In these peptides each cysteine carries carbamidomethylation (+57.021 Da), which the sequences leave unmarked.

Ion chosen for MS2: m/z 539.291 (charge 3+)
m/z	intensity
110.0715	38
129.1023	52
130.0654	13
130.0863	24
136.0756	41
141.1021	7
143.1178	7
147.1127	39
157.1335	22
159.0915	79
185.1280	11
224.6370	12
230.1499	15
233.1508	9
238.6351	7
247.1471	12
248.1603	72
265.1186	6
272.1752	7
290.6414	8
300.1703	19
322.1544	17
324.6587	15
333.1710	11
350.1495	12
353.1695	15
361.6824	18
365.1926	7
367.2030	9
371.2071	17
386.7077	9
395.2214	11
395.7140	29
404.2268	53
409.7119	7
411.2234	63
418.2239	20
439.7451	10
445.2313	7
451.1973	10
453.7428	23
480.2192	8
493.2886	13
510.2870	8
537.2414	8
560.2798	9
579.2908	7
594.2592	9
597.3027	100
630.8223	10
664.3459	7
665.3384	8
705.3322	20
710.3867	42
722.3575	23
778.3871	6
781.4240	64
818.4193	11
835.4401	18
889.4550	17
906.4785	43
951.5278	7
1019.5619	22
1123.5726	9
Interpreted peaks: 147.1127 = y1 +K | 248.1603 = y2 +T | 411.2234 = y3 +Y | 597.3027 = y4 +W | 710.3867 = y5 +I | 781.4240 = y6 +A | 951.5278 = y8 +GL | 1123.5726 = y10 +GD | 630.8223 = y11++ +H | 493.2886 = b4 | 247.1471 = b4++ | 665.3384 = b6 +GD | 333.1710 = b6++ | 722.3575 = b7 +G | 361.6824 = b7++ | 835.4401 = b8 +L | 418.2239 = b8++ | 906.4785 = b9 +A | 453.7428 = b9++ | 1019.5619 = b10 +I | 510.2870 = b10++ | 129.1023 = y1-H2O | 130.0863 = y1-NH3 | 230.1499 = y2-H2O | 579.2908 = y4-H2O | 290.6414 = y4-NH3++ | 238.6351 = b4-NH3++ | 324.6587 = b6-NH3++ | 705.3322 = b7-NH3 | 353.1695 = b7-NH3++ | 818.4193 = b8-NH3 | 409.7119 = b8-NH3++ | 889.4550 = b9-NH3 | 445.2313 = b9-NH3++ | 157.1335 = internal LA-CO | 185.1280 = internal LA | 265.1186 = internal YT | 272.1752 = internal IW-CO | 300.1703 = internal IW | 322.1544 = internal WY-CO | 350.1495 = internal WY | 365.1926 = internal NLH | 371.2071 = internal AIW | 451.1973 = internal WYT | 110.0715 = imm. H | 136.0756 = imm. Y | 159.0915 = imm. W
Possible identities:
1. KNLHGDGLAIWYTK - very high
PTMs: none | Calculated mass: 1614.8518 Da | Intensity explained: 84% | Cleavages seen: 10 of 13 | Protein: VIP36-like protein (LMAN2L, Q9H0V9) | Order not shown by the fragments: K1-L3, G5-D6

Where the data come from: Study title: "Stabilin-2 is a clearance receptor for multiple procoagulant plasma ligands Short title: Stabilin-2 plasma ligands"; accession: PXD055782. The sample comes from Homo sapiens. The sample: material: cultured cells incubated with human plasma; treatment: human plasma and biotin (TurboID proximity labeling); extract: streptavidin pull-down of biotinylated proteins. Protein digestion was performed with trypsin. The measurements used Q Exactive as the mass spectrometer and HCD for fragmentation.